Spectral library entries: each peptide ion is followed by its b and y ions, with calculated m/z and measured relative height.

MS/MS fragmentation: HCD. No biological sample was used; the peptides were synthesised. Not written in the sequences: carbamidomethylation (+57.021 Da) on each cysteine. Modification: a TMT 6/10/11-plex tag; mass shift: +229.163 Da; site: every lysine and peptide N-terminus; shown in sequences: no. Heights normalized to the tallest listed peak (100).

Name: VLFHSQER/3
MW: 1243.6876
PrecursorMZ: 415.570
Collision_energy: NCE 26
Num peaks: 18
175.119 9 y1
304.162 3 y2
328.659 20 y5 2+
329.239 10 b1
363.729 14 b4 2+
402.193 2 y6 2+
407.245 8 b5 2+
432.220 14 y3
442.323 46 b2
458.735 3 y7 2+
471.274 3 b6 2+
519.252 100 y4
535.795 5 b7 2+
589.391 90 b3
656.311 20 y5
726.450 2 b4
803.379 4 y6
916.464 1 y7

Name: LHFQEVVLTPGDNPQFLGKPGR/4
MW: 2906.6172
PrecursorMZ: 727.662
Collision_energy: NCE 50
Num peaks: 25
165.100 5 y3 2+
175.119 9 y1
240.660 18 b2 2+
314.194 9 b3 2+
329.193 15 y3
343.254 50 b1
372.240 2 y5 2+
378.224 47 b4 2+
442.745 41 b5 2+
480.313 100 b2
492.279 3 b6 2+
502.316 2 y7 2+
566.345 2 y8 2+
614.872 7 y9 2+
627.382 38 b3
671.893 2 y10 2+
686.451 2 y4
743.473 9 y5
755.440 13 b4
884.483 15 b5
983.551 3 b6
1003.625 7 y7
1131.684 3 y8
1228.736 8 y9
1342.779 2 y10

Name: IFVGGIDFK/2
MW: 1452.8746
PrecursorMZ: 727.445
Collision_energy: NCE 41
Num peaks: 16
343.254 100 b1
376.276 58 y1
490.323 54 b2
523.344 48 y2
589.391 16 b3
638.371 17 y3
646.413 9 b4
703.434 13 b5
751.455 2 y4
808.477 7 y5
816.518 5 b6
865.498 23 y6
931.545 15 b7
964.567 9 y7
1078.613 2 b8
1111.635 15 y8

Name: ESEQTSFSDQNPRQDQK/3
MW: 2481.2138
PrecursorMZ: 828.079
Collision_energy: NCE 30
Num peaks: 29
359.213 17 b1
376.276 7 y1
446.245 5 b2
500.790 17 y6 2+
504.334 43 y2
557.812 4 y7 2+
575.287 12 b3
619.361 5 y3
621.841 100 y8 2+
679.355 2 y9 2+
703.346 8 b4
722.871 4 y10 2+
747.420 6 y4
796.405 6 y11 2+
804.394 9 b5
839.921 7 y12 2+
868.408 4 b13 2+
890.445 7 y13 2+
891.426 8 b6
954.474 9 y14 2+
989.951 45 b15 2+
1018.995 3 y15 2+
1038.494 4 b7
1053.980 3 b16 2+
1062.511 14 y16 2+
1125.526 2 b8
1240.553 33 b9
1368.612 2 b10
1482.655 5 b11

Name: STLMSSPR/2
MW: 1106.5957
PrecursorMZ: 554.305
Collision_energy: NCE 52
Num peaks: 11
175.119 100 y1
272.172 31 y2
317.202 27 b1
359.204 8 y3
418.250 73 b2
446.236 10 y4
531.334 72 b3
577.276 5 y5
662.374 31 b4
690.360 5 y6
749.406 8 b5

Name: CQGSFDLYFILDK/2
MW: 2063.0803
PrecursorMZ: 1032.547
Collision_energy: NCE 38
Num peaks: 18
376.276 100 y1
390.201 20 b1
491.303 18 y2
518.259 13 b2
575.281 7 b3
604.387 23 y3
662.313 13 b4
717.471 11 y4
809.381 8 b5
864.539 14 y5
924.408 60 b6
1027.603 7 y6
1037.492 26 b7
1140.687 9 y7
1200.556 17 b8
1347.624 10 b9
1460.708 6 b10
1546.835 3 y11

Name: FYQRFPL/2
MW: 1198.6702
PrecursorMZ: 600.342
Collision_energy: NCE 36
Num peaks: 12
229.155 69 y2
376.223 10 y3
377.239 32 b1
412.227 7 y6 2+
412.734 100 b4 2+
486.269 10 b5 2+
534.795 11 b6 2+
540.302 40 b2
660.383 10 y5
668.361 29 b3
823.446 29 y6
971.530 12 b5

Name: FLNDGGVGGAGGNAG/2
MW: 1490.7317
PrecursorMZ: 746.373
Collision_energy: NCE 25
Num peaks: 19
147.076 4 y2
261.119 10 y3
318.141 6 y4
375.162 16 y5
377.239 4 b1
446.199 12 y6
490.323 8 b2
503.221 8 y7
560.242 29 y8
604.366 6 b3
719.393 20 b4
776.414 14 b5
833.435 37 b6
932.504 100 b7
989.525 41 b8
1046.547 39 b9
1117.584 57 b10
1174.605 18 b11
1231.627 16 b12

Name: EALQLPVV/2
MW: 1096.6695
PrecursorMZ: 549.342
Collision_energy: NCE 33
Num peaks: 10
118.086 1 y1
217.155 5 y2
314.207 45 y3
359.213 3 b1
427.292 3 y4
430.250 9 b2
543.334 22 b3
671.393 100 b4
784.477 91 b5
980.598 3 b7

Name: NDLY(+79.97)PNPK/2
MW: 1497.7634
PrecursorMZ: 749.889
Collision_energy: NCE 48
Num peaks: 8
344.213 22 b1
376.276 16 y1
459.240 100 b2
473.328 61 y2
572.324 26 b3
587.371 4 y3
684.424 10 y4
815.354 5 b4

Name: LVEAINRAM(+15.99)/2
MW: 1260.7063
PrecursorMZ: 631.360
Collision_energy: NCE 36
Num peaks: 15
166.053 20 y1
237.090 18 y2
254.121 22 y4 2+
343.254 95 b1
442.323 42 b2
507.234 4 y4
513.319 100 b7 2+
548.837 29 b8 2+
571.365 63 b3
642.402 97 b4
691.356 16 y6
755.486 50 b5
820.398 15 y7
869.529 27 b6
919.467 19 y8